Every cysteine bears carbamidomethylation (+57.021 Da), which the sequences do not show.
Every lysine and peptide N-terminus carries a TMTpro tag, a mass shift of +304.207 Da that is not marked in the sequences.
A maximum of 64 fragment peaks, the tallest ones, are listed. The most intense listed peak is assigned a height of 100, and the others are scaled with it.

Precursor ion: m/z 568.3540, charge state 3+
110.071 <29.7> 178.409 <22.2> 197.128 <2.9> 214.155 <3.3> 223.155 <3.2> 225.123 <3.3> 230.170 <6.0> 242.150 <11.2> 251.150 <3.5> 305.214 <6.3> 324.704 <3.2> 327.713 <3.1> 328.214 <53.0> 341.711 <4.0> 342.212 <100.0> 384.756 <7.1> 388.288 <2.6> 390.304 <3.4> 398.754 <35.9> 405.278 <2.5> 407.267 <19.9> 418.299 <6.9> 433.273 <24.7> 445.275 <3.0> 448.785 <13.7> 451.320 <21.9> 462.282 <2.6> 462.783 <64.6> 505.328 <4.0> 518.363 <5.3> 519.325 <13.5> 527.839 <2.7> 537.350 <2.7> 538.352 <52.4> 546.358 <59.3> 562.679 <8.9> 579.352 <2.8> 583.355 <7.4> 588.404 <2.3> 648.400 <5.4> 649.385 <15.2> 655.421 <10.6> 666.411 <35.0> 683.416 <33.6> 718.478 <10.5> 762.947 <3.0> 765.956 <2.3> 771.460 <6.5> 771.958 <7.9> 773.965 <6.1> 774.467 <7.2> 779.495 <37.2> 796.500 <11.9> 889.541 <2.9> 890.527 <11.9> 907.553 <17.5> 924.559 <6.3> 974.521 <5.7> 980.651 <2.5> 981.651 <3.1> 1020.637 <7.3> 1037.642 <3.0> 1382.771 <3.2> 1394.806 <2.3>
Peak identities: 451.320 -> y1 +K, 538.352 -> y2 +S, 666.411 -> y3 +Q, 779.495 -> y4 +L, 907.553 -> y5 +Q, 579.352 -> y7 2+ +IH, 433.273 -> b1 +Q, 546.358 -> b2 +L, 796.500 -> b4 +IH, 398.754 -> b4 2+, 924.559 -> b5 +Q, 462.783 -> b5 2+, 1037.642 -> b6 +L, 519.325 -> b6 2+, 583.355 -> b7 2+ +Q, 648.400 -> y3-H2O, 649.385 -> y3-NH3, 324.704 -> y3-H2O 2+, 889.541 -> y5-H2O, 890.527 -> y5-NH3, 445.275 -> y5-H2O 2+, 405.278 -> a1, 518.363 -> a2, 562.679 -> parent-NH3 3+, 214.155 -> int QL-CO, 223.155 -> int IH-CO, 242.150 -> int QL, 251.150 -> int IH, 110.071 -> Imm-H, 305.214 -> cleaved tag
ID: QLIHQLQSK (confidence 75%); else something else (confidence 25%)
Neutral mass: 1702.040 Da

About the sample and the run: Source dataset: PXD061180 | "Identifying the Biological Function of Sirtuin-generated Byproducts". The origin of the sample is Homo sapiens. Sample conditions: strain: HCT116; material: cell lysate; extract: soluble fraction after 48-58 °C heat gradient; multiplexed treatments: water control, O-acetyl-ADP-ribose, ADP-ribose, nicotinamide, NAD, AMP (1 mM each). Cleaved with trypsin. Recorded with HCD fragmentation (instrument: Orbitrap Fusion Lumos).